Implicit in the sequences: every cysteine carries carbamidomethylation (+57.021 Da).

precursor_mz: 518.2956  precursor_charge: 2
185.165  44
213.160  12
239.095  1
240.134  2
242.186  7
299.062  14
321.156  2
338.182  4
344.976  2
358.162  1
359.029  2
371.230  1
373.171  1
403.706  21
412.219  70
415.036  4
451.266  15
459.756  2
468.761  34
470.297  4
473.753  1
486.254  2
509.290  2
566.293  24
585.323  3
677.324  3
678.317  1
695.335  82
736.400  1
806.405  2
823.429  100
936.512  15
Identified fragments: y2 338.182, y3 451.266, y4 566.293, y5 695.335, y6 823.429, y6^2 412.219, y7 936.512, y7^2 468.761, b2 213.160, b4 470.297, b5 585.323, y2-NH3 321.156, y5-H2O 677.324, y6-NH3 806.405, y6-NH3^2 403.706, y7-H2O^2 459.756, a2 185.165, precursor-H2O^2 509.290, int. LK 242.186, int. EDI 358.162, int. LKE 371.230, int. KED 373.171, int. LKED 486.254
Peptide matches:
1) VLKEDIYR (0.99)
Chemical formula: C47H78N12O14; Calculated monoisotopic mass: 1034.5760 Da; Organism: Chaetomium thermophilum; Order not shown by the fragments: Y7-R8

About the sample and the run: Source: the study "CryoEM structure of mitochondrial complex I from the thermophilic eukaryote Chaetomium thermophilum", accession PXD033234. Species: Thermochaetoides thermophila. The digesting enzyme was trypsin. Acquisition: HCD on Orbitrap Fusion Lumos.